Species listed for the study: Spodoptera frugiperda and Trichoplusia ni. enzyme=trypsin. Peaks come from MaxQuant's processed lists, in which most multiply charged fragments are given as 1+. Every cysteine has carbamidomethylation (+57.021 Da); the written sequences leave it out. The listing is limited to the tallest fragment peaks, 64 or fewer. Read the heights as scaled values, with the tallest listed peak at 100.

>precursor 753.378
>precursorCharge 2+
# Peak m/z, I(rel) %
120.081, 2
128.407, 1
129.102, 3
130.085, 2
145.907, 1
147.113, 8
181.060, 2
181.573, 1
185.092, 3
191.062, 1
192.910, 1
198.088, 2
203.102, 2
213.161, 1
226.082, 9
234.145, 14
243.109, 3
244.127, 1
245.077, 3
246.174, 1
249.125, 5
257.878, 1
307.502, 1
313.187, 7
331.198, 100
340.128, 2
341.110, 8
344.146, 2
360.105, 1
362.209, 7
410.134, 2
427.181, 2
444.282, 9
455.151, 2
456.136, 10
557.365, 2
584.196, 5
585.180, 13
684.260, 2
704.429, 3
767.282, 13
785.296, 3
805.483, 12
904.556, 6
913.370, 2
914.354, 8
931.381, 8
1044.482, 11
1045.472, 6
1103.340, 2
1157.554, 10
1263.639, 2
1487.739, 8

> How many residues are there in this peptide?
Residue count: 13.

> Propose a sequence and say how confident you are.
QNDDEVTFLIPSK, probability 99%

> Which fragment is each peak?
m/z 147.113: y1
m/z 234.145: y2
m/z 331.198: y3
m/z 444.282: y4
m/z 557.365: y5
m/z 704.429: y6
m/z 805.483: y7
m/z 904.556: y8
m/z 1263.639: y11
m/z 243.109: b2
m/z 129.102: y1-H2O
m/z 130.085: y1-NH3
m/z 313.187: y3-H2O
m/z 226.082: b2-NH3
m/z 340.128: b3-H2O
m/z 341.110: b3-NH3
m/z 455.151: b4-H2O
m/z 456.136: b4-NH3
m/z 584.196: b5-H2O
m/z 585.180: b5-NH3
m/z 785.296: b7-NH3
m/z 931.381: b8-H2O
m/z 1157.554: b10-H2O
m/z 185.092: int PS
m/z 245.077: int DE
m/z 249.125: int TF
m/z 344.146: int DEV
m/z 360.105: int DDE
m/z 362.209: int TFL
m/z 120.081: imm. F